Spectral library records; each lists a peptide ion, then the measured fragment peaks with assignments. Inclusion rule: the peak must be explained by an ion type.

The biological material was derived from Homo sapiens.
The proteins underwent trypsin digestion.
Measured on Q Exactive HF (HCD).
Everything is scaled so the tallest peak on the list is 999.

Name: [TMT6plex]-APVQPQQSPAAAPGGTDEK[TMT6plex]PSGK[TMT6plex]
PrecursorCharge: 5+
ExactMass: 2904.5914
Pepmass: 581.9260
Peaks
212.103/114 [internal PGG],
226.119/243 [internal APG],
230.170/999 [intact tag],
240.134/163 [internal PAA],
273.212/93 [a1],
301.207/467 [b1],
354.177/154 [internal QPQ],
376.276/393 [y1],
398.260/104 [b2],
433.297/75 [y2],
441.209/84 [internal PQQS],
469.334/155 [a3],
487.824/120 [y5^2],
497.328/491 [b3],
520.329/95 [y3],
552.345/197 [y6^2],
597.392/116 [a4],
600.356/240 [y4-NH3],
617.382/513 [y4],
625.387/724 [b4],
671.393/424 [internal EK[TMT6plex]PS],
688.894/81 [y9^2],
717.403/232 [y10^2],
765.930/300 [y11^2],
850.499/82 [b6]
Confidence: 0.99

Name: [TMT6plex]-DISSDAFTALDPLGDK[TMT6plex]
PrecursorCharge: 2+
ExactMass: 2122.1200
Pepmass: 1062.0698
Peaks
120.081/93 [imm(F)],
183.149/42 [internal PL-CO],
185.128/23 [internal AL],
211.144/26 [internal PL],
213.087/24 [internal DP],
230.170/953 [intact tag],
345.197/818 [b1],
359.249/23 [y1-NH3],
361.135/28 [internal SSDA],
376.276/865 [y1],
383.192/69 [internal DPLG],
401.203/25 [internal TALD],
430.286/168 [a2],
458.281/212 [b2],
491.302/93 [y2],
517.319/42 [a3],
527.302/29 [b3-H2O],
545.314/166 [b3],
548.324/315 [y3],
604.346/88 [a4],
614.335/33 [b4-H2O],
632.346/57 [b4],
661.408/87 [y4],
729.361/54 [b5-H2O],
740.450/41 [y5-H2O],
747.372/820 [b5],
758.461/999 [y5],
818.409/276 [b6],
873.488/67 [y6],
937.483/99 [a7],
965.479/170 [b7],
986.573/24 [y7],
1048.514/85 [b8-H2O],
1066.526/86 [b8],
1119.550/58 [b9-H2O],
1137.565/73 [b9],
1158.656/22 [y9],
1365.676/101 [b11]
Confidence: 0.99

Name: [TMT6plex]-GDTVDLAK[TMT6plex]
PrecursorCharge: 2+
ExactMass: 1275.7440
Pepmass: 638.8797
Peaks
185.127/51 [internal LA],
230.170/875 [intact tag],
259.197/44 [a1],
287.191/81 [b1],
376.275/314 [y1],
402.218/480 [b2],
447.313/198 [y2],
475.271/98 [a3],
485.255/35 [b3-H2O],
503.266/248 [b3],
560.397/386 [y3],
574.340/101 [a4],
602.334/124 [b4],
629.874/34 [precursor-H2O^2],
675.424/165 [y4],
699.350/39 [b5-H2O],
717.361/999 [b5],
774.491/50 [y5],
802.451/36 [a6],
830.445/283 [b6],
873.487/31 [a7],
875.538/110 [y6],
901.482/140 [b7],
990.567/30 [y7]
Confidence: 0.99

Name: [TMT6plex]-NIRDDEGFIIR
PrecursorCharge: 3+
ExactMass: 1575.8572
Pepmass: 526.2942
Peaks
112.087/126 [imm(R-NH3)],
120.081/999 [imm(F)],
158.092/222 [y1-NH3],
175.119/744 [y1],
230.170/320 [intact tag],
271.176/150 [y2-NH3],
288.203/129 [y2],
344.213/333 [b1],
364.716/163 [b4^2],
401.288/92 [y3],
422.230/355 [b5^2],
429.302/121 [a2],
457.297/235 [b2],
486.751/83 [b6^2],
515.261/218 [b7^2],
548.355/80 [y4],
588.796/261 [b8^2],
605.377/288 [y5],
613.392/155 [b3],
711.402/77 [b4-NH3],
716.409/75 [y6-H2O],
734.419/259 [y6],
826.425/135 [b5-NH3],
849.445/117 [y7],
964.474/101 [y8]
Confidence: 0.99

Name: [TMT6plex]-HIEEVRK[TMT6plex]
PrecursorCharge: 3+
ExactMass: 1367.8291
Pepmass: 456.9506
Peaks
110.072/613 [imm(H)],
230.170/999 [intact tag],
305.182/65 [b3^2],
316.226/201 [y3^2],
339.234/155 [a1],
367.229/432 [b1],
369.702/36 [b4^2],
376.275/495 [y1],
380.747/52 [y4^2],
480.313/119 [b2],
501.811/35 [y6^2],
515.350/88 [y2-NH3],
609.355/142 [b3],
614.419/44 [y3-NH3],
710.402/61 [a4],
738.398/115 [b4],
743.460/41 [y4-NH3],
872.504/42 [y5-NH3],
889.531/35 [y5],
1002.615/47 [y6]
Confidence: 0.99